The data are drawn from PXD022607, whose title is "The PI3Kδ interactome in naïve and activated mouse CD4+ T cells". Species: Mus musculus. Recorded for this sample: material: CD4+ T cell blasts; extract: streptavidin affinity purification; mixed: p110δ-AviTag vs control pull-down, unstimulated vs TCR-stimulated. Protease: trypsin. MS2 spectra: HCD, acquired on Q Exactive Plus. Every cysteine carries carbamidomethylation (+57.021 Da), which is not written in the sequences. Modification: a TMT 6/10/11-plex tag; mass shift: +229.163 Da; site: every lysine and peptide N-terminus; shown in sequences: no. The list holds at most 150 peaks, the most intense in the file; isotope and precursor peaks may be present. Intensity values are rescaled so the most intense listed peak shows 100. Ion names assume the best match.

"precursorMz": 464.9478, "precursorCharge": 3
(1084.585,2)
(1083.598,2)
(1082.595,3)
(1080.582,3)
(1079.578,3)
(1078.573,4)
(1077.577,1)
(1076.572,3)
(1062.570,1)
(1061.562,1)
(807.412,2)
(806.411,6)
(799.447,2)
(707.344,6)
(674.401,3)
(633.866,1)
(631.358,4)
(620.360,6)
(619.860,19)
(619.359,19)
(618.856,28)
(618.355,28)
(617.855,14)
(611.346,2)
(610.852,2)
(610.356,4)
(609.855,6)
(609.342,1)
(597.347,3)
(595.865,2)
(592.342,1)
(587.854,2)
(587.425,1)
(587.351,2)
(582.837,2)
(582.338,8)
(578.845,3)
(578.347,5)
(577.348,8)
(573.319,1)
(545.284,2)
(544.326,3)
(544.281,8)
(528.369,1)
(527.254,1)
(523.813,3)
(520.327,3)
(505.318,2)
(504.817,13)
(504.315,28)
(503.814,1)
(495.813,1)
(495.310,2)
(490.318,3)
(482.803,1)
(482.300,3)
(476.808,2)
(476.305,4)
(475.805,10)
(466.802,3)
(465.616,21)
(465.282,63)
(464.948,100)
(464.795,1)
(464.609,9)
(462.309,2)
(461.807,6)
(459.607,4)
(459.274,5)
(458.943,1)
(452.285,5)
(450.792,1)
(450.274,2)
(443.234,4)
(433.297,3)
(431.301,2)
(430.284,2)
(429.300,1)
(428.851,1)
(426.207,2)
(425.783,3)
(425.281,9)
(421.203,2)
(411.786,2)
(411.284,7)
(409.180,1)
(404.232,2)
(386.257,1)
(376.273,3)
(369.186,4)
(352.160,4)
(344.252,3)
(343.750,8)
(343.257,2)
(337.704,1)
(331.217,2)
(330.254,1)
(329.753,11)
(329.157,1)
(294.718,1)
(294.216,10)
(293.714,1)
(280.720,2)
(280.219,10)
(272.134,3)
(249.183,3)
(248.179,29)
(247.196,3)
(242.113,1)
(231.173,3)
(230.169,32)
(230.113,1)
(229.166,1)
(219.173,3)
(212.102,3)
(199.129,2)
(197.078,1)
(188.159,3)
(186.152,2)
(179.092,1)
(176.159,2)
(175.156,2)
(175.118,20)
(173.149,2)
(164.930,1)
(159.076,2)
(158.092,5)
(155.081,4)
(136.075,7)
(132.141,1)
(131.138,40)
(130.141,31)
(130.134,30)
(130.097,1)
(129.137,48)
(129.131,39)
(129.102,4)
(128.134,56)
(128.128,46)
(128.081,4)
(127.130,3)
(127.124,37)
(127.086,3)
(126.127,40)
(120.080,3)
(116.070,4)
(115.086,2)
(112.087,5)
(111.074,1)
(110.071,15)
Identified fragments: [(175.118, "y1 +R"), (443.234, "y4 +GPN"), (544.281, "y5 +T"), (707.344, "y6 +Y"), (806.411, "y7 +V"), (587.425, "b1 +K"), (294.216, "b1++"), (343.750, "b2++ +V"), (425.281, "b3++ +Y"), (475.805, "b4++ +T"), (504.315, "b5++ +G"), (158.092, "y1-NH3"), (272.134, "y2-NH3"), (369.186, "y3-NH3"), (426.207, "y4-NH3"), (527.254, "y5-NH3"), (466.802, "b4-H2O++"), (495.310, "b5-H2O++"), (544.326, "b6-NH3++"), (458.943, "precursor-H2O+++"), (459.274, "precursor-NH3+++"), (464.948, "precursor+++"), (421.203, "internal VYTG"), (112.087, "imm(R-NH3)"), (136.075, "imm(Y)"), (230.169, "intact tag"), (126.127, "reporter"), (127.124, "reporter"), (127.130, "reporter"), (128.128, "reporter"), (128.134, "reporter"), (129.131, "reporter"), (129.137, "reporter"), (130.134, "reporter"), (130.141, "reporter"), (131.138, "reporter"), (132.141, "reporter isotope"), (231.173, "intact tag isotope"), (294.718, "b1++ isotope"), (344.252, "b2++ isotope"), (425.783, "b3++ isotope"), (459.607, "precursor-NH3+++ isotope"), (465.282, "precursor+++ isotope"), (465.616, "precursor+++ 2nd isotope"), (476.305, "b4++ isotope"), (476.808, "b4++ 2nd isotope"), (495.813, "b5-H2O++ isotope"), (504.817, "b5++ isotope"), (505.318, "b5++ 2nd isotope"), (545.284, "y5 isotope"), (807.412, "y7 isotope")]
Ranking:
1. KVYTGPNR - 0.99
Mods: only the fixed ones
Monoisotopic mass: 1391.8291 Da
Intensity explained: 66%
Backbone bonds with an ion: 6 of 7
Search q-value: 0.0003
Protein: Receptor-interacting serine/threonine-protein kinase 1 (Ripk1, Q60855)
Location: 46-53